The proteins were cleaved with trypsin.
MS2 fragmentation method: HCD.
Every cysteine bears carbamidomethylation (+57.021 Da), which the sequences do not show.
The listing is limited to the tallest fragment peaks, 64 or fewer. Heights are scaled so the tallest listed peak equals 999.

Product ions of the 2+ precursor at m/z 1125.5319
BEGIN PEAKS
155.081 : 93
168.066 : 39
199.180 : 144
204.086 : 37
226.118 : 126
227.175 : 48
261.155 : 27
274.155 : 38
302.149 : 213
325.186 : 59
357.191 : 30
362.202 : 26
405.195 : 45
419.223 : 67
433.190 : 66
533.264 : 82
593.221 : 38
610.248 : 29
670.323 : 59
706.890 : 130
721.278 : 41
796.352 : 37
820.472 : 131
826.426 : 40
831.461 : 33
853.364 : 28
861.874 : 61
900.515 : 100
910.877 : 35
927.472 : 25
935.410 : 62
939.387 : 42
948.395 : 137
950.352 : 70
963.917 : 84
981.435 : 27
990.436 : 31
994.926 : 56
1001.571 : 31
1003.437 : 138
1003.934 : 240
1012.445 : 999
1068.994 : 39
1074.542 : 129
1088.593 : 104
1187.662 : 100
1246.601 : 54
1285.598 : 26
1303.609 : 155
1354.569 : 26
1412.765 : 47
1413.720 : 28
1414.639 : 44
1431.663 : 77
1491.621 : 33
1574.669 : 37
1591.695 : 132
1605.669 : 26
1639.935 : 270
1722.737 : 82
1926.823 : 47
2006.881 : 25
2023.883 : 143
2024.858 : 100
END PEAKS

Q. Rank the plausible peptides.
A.
1. IIPGFMCQGGDFTRHNGTGGK [secure]

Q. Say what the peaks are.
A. 261.155: y3 | 362.202: y4 | 419.223: y5 | 533.264: y6 | 670.323: y7 | 826.426: y8 | 927.472: y9 | 1074.542: y10 | 1303.609: y13 | 1431.663: y14 | 1591.695: y15 | 796.352: y15^2 | 1722.737: y16 | 861.874: y16^2 | 935.410: y17^2 | 1926.823: y18 | 963.917: y18^2 | 2023.883: y19 | 1012.445: y19^2 | 1068.994: y20^2 | 227.175: b2 | 1285.598: y13-18 | 1414.639: y14-17 | 1574.669: y15-17 | 853.364: y16-17^2 | 1003.437: y19-18^2 | 1003.934: y19-17^2 | 199.180: a2 | 155.081: PG internal | 302.149: PGF internal | 433.190: PGFM internal | 593.221: PGFMC internal | 721.278: PGFMCQ internal